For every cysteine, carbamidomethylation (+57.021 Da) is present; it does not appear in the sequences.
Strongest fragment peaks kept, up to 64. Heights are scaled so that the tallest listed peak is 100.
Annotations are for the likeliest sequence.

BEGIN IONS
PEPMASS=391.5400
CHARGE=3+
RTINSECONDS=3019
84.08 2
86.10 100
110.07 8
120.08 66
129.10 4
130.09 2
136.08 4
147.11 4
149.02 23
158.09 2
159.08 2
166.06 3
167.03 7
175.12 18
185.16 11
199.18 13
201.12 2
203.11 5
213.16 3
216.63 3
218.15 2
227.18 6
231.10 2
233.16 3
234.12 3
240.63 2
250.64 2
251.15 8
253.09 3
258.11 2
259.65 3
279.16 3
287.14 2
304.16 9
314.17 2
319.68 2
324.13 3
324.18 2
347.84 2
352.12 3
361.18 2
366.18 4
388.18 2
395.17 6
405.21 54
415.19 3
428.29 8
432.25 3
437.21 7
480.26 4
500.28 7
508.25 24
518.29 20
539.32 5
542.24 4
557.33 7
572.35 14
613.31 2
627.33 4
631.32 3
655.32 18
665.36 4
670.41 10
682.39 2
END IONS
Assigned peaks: 175.12 [y1 +R] | 304.16 [y2 +E] | 405.21 [y3 +T] | 203.11 [y3^2] | 518.29 [y4 +L] | 259.65 [y4^2] | 665.36 [y5 +F] | 251.15 [b2 +IH] | 366.18 [b3 +D] | 437.21 [b4 +A] | 508.25 [b5 +A] | 655.32 [b6 +F] | 158.09 [y1-NH3] | 287.14 [y2-NH3] | 388.18 [y3-NH3] | 500.28 [y4-H2O] | 250.64 [y4-H2O^2] | 324.18 [y5-H2O^2] | 480.26 [a5] | 627.33 [a6] | 231.10 [internal TE] | 253.09 [internal HD] | 258.11 [internal DAA] | 324.13 [internal HDA] | 395.17 [internal HDAA] | 86.10 [L/I immonium] | 110.07 [H immonium] | 120.08 [F immonium]
Potential peptides:
1. IHDAAFLTER: 99%
PTMs: none
Theoretical neutral mass: 1171.5986 Da
Mass error: -0.3 ppm
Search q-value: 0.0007
Source protein: Aspartate--tRNA ligase, cytoplasmic (WBGene00090213, A0A2A6BQB3)
Residues: 448-457
Observed mass: 1171.598 Da
Order not fixed by the main ion series: I1-H2

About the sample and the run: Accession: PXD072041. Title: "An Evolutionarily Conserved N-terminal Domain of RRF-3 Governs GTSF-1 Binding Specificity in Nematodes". The study's record names Caenorhabditis briggsae and Pristionchus pacificus. Conditions of this sample: material: whole animals (gravid adults); genotype: wild type; treatment: IgG control (rabbit IgG); time: adult; extract: immunoprecipitation. Protein digestion was performed with trypsin. Fragment spectra were generated by HCD and measured on Q Exactive Plus.